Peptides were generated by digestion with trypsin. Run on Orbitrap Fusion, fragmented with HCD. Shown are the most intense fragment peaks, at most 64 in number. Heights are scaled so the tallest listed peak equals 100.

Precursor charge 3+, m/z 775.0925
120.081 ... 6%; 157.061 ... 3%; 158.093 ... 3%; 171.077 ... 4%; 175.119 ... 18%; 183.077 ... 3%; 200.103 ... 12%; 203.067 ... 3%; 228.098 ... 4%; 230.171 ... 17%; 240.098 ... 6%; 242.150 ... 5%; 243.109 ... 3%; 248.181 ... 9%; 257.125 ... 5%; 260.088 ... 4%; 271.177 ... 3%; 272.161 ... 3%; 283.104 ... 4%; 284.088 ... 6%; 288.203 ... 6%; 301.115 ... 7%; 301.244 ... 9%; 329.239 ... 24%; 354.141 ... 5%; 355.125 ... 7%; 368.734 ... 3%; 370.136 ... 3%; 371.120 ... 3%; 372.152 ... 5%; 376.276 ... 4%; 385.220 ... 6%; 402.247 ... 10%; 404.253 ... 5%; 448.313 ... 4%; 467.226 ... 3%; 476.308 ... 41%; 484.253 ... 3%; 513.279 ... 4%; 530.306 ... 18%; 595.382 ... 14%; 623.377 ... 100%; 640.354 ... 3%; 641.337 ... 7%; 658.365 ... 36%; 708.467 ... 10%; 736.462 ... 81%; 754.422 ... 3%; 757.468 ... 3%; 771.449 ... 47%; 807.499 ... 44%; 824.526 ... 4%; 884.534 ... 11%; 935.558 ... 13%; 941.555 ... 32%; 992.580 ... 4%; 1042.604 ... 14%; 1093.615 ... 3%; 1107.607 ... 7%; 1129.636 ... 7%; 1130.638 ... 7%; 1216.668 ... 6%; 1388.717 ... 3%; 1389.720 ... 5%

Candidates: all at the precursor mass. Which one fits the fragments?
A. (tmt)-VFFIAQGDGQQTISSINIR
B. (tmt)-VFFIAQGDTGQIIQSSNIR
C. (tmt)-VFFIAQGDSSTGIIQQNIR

C, (tmt)-VFFIAQGDSSTGIIQQNIR.

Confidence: high
Fragment assignments: 120.081 = Imm-F, 158.093 = y1-NH3+, 175.119 = y1+, 200.103 = int. AQ, 203.067 = int. DS, 230.171 = intact tag, 242.150 = int. IQ, 243.109 = int. QN, 257.125 = int. QQ, 260.088 = int. GDS, 271.177 = y2-NH3+, 272.161 = int. TGI, 288.203 = y2+, 301.115 = int. QGD, 301.244 = a1+, 329.239 = b1+, 372.152 = int. AQGD, 385.220 = y3-NH3+, 402.247 = y3+, 448.313 = a2+, 476.308 = b2+, 484.253 = int. IQQN, 513.279 = y4-NH3+, 530.306 = y4+, 595.382 = a3+, 623.377 = b3+, 641.337 = y5-NH3+, 658.365 = y5+, 708.467 = a4+, 736.462 = b4+, 754.422 = y6-NH3+, 771.449 = y6+, 807.499 = b5+, 884.534 = y7+, 935.558 = b6+, 941.555 = y8+, 992.580 = b7+, 1042.604 = y9+, 1107.607 = b8+, 1129.636 = y10+, 1130.638 = y10+ 13C, 1216.668 = y11+, 1388.717 = y13+, 1389.720 = y13+ 13C